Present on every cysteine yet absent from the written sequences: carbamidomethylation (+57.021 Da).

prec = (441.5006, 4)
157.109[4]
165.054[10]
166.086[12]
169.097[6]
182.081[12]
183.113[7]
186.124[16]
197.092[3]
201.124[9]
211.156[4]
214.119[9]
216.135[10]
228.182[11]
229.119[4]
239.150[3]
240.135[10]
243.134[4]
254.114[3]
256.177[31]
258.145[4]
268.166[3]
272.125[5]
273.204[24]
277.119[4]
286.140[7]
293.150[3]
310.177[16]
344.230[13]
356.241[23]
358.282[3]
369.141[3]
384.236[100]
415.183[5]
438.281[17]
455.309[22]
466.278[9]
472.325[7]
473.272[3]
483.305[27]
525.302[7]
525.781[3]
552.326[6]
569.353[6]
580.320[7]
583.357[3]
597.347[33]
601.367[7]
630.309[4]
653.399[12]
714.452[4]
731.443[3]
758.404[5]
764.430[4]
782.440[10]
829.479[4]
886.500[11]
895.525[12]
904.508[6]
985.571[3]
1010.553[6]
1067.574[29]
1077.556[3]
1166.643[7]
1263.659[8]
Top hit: RVQVNVGDLEKSKKY (very strong, 99%)
Explained intensity: 76%
From protein: Glyoxalase 1 (glod-4, Q09253)
Protein's organism: Caenorhabditis elegans
Measured neutral mass: 1761.973 Da
Identified fragments:
b3: 384.236
b5: 597.347
b2: 256.177
y9: 1067.574
b4: 483.305
a3: 356.241
a4: 455.309
y2: 310.177
internal VN-CO: 186.124
internal KSK: 344.230
y5: 653.399
y1: 182.081
y7: 895.525
a2: 228.182
y6: 782.440
internal EK-H2O: 240.135
internal KS: 216.135
internal DL-CO: 201.124
internal VN: 214.119
b4-NH3: 466.278
y11-NH3: 1263.659
b5-NH3: 580.320
y4: 525.302
internal GDL: 286.140
internal KSKK: 472.325
y10: 1166.643
y8: 1010.553
a5: 569.353
internal VGD: 272.125
internal GDLE: 415.183
internal DL: 229.119
internal LE: 243.134
internal EK: 258.145
y6-H2O: 764.430
y2-NH3: 293.150
internal EKSK: 473.272
y9-NH3++: 525.781
b2-NH3: 239.150

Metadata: Source species: Caenorhabditis elegans. Sample conditions: strain: syp-4::ha(ie29); gfp::cosa-1(meIs8); genotype: HA-tagged SYP-4, GFP-tagged COSA-1; material: meiotic nuclei from germline; time: young adult (48 hours after L1); medium: peptone-enriched nematode growth medium with E. coli OP50; treatment: bait: anti-HA antibody (SYP-4::HA); extract: anti-HA immunoprecipitation, in-gel digestion. The digesting enzyme was chymotrypsin.